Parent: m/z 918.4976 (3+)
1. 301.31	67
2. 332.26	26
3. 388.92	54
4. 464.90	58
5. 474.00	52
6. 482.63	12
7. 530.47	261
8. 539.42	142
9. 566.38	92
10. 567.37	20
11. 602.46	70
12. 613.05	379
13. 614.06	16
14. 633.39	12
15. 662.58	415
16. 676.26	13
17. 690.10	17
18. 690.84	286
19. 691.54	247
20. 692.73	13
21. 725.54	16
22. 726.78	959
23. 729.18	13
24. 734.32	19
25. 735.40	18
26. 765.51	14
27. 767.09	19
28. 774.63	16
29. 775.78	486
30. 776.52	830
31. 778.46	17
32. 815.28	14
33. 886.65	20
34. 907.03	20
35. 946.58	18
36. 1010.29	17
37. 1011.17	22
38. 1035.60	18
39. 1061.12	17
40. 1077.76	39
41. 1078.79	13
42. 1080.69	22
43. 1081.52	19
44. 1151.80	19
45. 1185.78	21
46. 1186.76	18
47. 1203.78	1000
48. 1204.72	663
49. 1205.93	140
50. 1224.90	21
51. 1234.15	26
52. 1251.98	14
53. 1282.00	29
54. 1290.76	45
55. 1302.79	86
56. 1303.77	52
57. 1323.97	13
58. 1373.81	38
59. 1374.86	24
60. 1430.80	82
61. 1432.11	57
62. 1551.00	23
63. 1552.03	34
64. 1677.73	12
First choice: [TMT6plex]-APPAPISTLFVGAVPADWTEDTIR [firm]
Modified residues: a TMT 6/10/11-plex tag on the N-terminus
Formula: C124[13C]4H198N29[15N]O37
Theoretical neutral mass: 2752.4639 Da
Precursor error: +2.6 ppm
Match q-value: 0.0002
Organism: Paratrimastix pyriformis
Neutral mass: 2752.471 Da
Order not shown by the fragments: P2-A4, S7-L9, P15-R24
Ion assignments: 301.31 b1 | 332.26 b5++ | 388.92 b6++ | 530.47 b9-H2O++ | 539.42 b9++ | 566.38 b4 | 567.37 b4 iso1 | 602.46 y10++ | 613.05 b10++ | 662.58 b11++ | 690.84 b12++ | 726.78 b13++ | 775.78 b14++ | 886.65 y16-H2O++ | 1077.76 b9 | 1078.79 b9 iso1 | 1185.78 y10-H2O | 1186.76 y10-H2O iso1 | 1203.78 y10 | 1204.72 y10 iso1 | 1224.90 b10 | 1302.79 y11 | 1303.77 y11 iso1 | 1373.81 y12 | 1374.86 y12 iso1 | 1430.80 y13 | 1551.00 b14

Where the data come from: This sample is of Paratrimastix pyriformis origin. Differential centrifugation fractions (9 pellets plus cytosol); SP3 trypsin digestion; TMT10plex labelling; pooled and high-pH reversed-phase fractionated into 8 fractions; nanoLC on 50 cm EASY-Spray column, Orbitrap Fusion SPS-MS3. Recorded for this sample: material: cells; tmt channels: differential centrifugation subcellular fractions (LOPIT). The enzyme used for digestion was trypsin. Fragmentation by CID; spectra measured on Orbitrap Fusion. Fragment masses are of low resolution, good to about 0.5 m/z.